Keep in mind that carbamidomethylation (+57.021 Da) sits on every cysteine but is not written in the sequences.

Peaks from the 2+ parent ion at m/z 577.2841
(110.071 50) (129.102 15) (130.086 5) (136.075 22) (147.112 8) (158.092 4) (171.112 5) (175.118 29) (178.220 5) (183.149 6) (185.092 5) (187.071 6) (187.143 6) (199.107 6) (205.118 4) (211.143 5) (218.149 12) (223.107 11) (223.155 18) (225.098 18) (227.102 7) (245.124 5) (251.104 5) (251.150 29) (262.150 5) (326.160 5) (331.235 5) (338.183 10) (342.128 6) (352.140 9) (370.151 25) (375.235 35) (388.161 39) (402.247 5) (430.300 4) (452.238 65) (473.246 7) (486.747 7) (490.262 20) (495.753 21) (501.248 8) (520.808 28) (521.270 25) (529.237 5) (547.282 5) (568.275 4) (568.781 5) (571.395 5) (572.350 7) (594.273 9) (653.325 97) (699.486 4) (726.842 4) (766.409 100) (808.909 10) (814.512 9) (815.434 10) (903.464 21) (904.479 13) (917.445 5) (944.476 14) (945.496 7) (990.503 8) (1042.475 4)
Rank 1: YSHLYDLSR (0.99)
Modifications: none; Molecular formula: C52H76N14O16; Precursor error: -2.4 ppm; Share of listed intensity explained: 69%; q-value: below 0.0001; From protein: NBAS subunit of NRZ tethering complex (NBAS, A2RRP1); Residues: 1987-1995; Measured neutral mass: 1152.554 Da; Residues whose order the peaks leave open: none
Identified fragments:
m/z 175.118: y_1
m/z 262.150: y_2
m/z 375.235: y_3
m/z 490.262: y_4
m/z 653.325: y_5
m/z 766.409: y_6
m/z 903.464: y_7
m/z 452.238: y_7++
m/z 990.503: y_8
m/z 495.753: y_8++
m/z 251.104: b_2
m/z 388.161: b_3
m/z 501.248: b_4
m/z 158.092: y_1-NH3
m/z 245.124: y_2-NH3
m/z 486.747: y_8-H2O++
m/z 370.151: b_3-H2O
m/z 223.107: a_2
m/z 568.275: prec-H2O++
m/z 223.155: HL-CO internal
m/z 225.098: SH internal
m/z 251.150: HL internal
m/z 338.183: SHL internal
m/z 529.237: HLYD internal
m/z 110.071: imm H
m/z 136.075: imm Y
m/z 568.781: prec-H2O++ isotope

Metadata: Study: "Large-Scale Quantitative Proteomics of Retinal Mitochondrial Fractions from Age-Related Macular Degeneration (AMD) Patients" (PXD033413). The origin of the sample is Homo sapiens. Recorded for this sample: material: retinal pigment epithelium, organelle-enriched fraction; clinical group: early AMD (Minnesota Grading System stage 2). Enzymatic digestion was performed using trypsin. MS used: Orbitrap Fusion Lumos.